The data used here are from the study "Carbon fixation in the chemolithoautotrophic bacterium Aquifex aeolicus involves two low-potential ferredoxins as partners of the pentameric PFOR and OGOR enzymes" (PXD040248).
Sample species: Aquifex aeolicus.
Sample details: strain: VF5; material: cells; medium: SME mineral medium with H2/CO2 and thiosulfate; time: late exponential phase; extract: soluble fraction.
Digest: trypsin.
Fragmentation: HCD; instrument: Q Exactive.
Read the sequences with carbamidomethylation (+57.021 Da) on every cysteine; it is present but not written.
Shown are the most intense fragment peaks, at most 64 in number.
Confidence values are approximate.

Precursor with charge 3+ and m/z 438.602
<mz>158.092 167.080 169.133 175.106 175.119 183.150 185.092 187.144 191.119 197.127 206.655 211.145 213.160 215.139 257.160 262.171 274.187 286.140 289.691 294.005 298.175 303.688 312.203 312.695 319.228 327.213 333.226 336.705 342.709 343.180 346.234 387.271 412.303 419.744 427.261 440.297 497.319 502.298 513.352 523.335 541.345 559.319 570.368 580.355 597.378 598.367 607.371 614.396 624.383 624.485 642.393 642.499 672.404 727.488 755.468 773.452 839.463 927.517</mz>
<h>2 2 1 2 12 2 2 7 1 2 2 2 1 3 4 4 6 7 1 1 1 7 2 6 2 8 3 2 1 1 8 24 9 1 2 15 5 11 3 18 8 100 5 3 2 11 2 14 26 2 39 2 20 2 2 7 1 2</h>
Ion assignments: 158.092 y1-NH3; 175.119 y1; 187.144 int(IT-CO); 197.127 int(IT-H2O); 213.160 int(LV); 215.139 int(IT); 257.160 y2-NH3; 262.171 b5-H2O²⁺; 274.187 y2; 286.140 int(IGD); 312.695 b6-H2O²⁺; 327.213 b3; 336.705 y6²⁺; 387.271 y3; 412.303 a4; 440.297 b4; 502.298 y4; 513.352 a5; 523.335 b5-H2O; 541.345 b5; 559.319 y5; 614.396 a6; 624.383 b6-H2O; 642.393 b6; 672.404 y6; 773.452 y7; 927.517 b9
Candidate: RIGITTIGDLVR (prob. 0.99)
Molecular formula: C57H104N18O17 | Explained intensity: 82% | Bonds covered: 9 of 11 | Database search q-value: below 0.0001